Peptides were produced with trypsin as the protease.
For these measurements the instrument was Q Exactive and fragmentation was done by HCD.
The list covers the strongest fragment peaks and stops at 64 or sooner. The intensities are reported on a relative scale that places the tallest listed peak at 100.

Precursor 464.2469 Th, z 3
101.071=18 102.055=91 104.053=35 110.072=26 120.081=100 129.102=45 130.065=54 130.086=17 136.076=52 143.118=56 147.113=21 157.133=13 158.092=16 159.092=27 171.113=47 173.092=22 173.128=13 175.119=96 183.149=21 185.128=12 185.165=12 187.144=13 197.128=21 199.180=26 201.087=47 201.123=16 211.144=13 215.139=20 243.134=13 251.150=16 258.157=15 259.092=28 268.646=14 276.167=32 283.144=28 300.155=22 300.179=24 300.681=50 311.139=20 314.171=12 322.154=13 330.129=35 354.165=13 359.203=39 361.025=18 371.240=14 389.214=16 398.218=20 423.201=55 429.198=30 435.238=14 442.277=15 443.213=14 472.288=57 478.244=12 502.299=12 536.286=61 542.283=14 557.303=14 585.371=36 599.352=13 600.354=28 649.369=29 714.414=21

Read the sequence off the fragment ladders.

Precursor m/z = 464.2469, charge = 3+, neutral mass = 1389.719 Da.

From the C-terminus, the y series, with water plus one proton (19.018) as its origin:
y1 175.119: +156.101 = R
y2 276.167: +101.048 = T
y3 423.201: +147.034 = M(+15.99)
y4 536.286: +113.085 = L/I
y5 649.369: +113.083 = L/I
Between the last y ion and the whole peptide (MH+): 741.36 = a gap of unknown composition

Beginning at a proton (1.007), read the b ions from the N-terminus:
b2 171.113: +170.106 = a gap that fits A + V, or G + L/I (order open)
b3 300.155: +129.042 = E
b4 429.198: +129.043 = E
b5 542.283: +113.085 = L/I

From b 542.283, y 649.369 and the neutral mass: 200.08 = a gap that fits A + E (order open)

These steps get as far as [gap 170.106]EEL[gap 200.08]LLM[+15.9949]TR, leaving the gaps open. Read L as L or I.

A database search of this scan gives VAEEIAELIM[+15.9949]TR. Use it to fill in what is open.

VA accounts for the 170.106 gap (calc. 170.106).
AE accounts for the 200.08 gap (calc. 200.080).
Calculated mass 1389.717 Da; observed 1389.719 Da.

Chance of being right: 99%
Assignments: y1 = 175.12, immonium E = 102.06, y4 = 536.29, y4-CH4SO = 472.29, a2 = 143.12, y3 = 423.20, b2 = 171.11, y3-CH4SO = 359.20, y5-CH4SO = 585.37, immonium M = 104.05, internal-AEE = 330.13, y2 = 276.17, b4 = 429.20, y5 = 649.37, b3 = 300.16, y6-CH4SO = 714.41, y1-NH3 = 158.09, y2-H2O = 258.16, y4 2+ = 268.65, internal-AEEI = 443.21, b5 = 542.28, internal-EIA = 314.17